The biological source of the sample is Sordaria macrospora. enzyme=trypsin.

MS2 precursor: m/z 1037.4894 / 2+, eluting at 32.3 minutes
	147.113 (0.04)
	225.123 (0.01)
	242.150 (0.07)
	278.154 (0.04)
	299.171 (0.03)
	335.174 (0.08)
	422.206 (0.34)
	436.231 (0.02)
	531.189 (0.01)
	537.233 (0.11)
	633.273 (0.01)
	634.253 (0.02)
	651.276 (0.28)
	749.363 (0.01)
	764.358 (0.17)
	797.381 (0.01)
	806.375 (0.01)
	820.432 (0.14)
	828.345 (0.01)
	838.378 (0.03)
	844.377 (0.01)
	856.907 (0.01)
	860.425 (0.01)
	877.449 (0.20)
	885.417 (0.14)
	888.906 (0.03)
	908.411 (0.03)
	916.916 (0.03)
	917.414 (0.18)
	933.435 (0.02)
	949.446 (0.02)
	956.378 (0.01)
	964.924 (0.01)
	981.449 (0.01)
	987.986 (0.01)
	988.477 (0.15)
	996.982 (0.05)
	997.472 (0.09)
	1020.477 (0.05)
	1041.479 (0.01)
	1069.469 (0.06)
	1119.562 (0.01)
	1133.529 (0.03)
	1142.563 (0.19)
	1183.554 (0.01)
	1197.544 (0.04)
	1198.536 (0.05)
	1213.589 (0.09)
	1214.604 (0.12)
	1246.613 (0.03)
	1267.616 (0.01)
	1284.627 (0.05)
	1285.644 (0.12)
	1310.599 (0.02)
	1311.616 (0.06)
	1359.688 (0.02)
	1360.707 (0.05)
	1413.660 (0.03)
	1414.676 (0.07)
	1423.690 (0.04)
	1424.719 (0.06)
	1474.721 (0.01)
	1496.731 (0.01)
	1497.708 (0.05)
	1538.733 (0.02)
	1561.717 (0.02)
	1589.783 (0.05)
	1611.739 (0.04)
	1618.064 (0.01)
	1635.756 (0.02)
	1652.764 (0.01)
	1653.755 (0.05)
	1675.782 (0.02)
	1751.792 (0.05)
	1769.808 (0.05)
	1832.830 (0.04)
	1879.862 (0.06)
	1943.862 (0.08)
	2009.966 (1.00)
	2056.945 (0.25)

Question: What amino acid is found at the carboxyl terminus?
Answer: Lysine [K].

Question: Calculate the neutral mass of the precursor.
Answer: 2072.964 Da. Working: subtract the proton mass 1.00728 from the m/z, then multiply by 2.

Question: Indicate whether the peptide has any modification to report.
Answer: Yes, it is modified: oxidation on M6.

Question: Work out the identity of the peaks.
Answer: {"147.11": "y1", "278.15": "y2", "335.17": "y3", "422.21": "y4", "537.23": "y5", "651.28": "y6", "764.36": "y7", "877.45": "y8", "1142.56": "y10", "1213.59": "y11", "1284.63": "y12", "1413.66": "y13", "1832.83": "y17", "916.92": "y17²⁺", "242.15": "b2", "299.17": "b3", "1069.47": "b10", "1197.54": "b11", "1310.60": "b12", "1423.69": "b13", "1652.76": "b15", "633.27": "y6-H2O", "634.25": "y6-NH3", "860.43": "y8-NH3", "988.48": "y9-NH3", "1267.62": "y12-NH3", "908.41": "y17-NH3²⁺", "1943.86": "y18-NH3", "225.12": "b2-NH3", "797.38": "b8-CH4SO", "1133.53": "b11-CH4SO", "1246.61": "b12-CH4SO", "1635.76": "b15-NH3", "1041.48": "a10"}

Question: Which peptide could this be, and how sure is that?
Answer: LQGTNM[Oxidation]EAAHQLINDSGMK
Chance of being right: 99%

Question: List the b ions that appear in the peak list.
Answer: b2, b3, b10, b11, b12, b13 and b15.

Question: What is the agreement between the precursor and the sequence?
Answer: The m/z should be 1037.4882 in theory, so the error is +1.1 ppm.

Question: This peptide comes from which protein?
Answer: Succinate--CoA ligase [ADP-forming] subunit beta, mitochondrial (SMACR_00014, A0A8S8ZFW9), residues 392 to 410.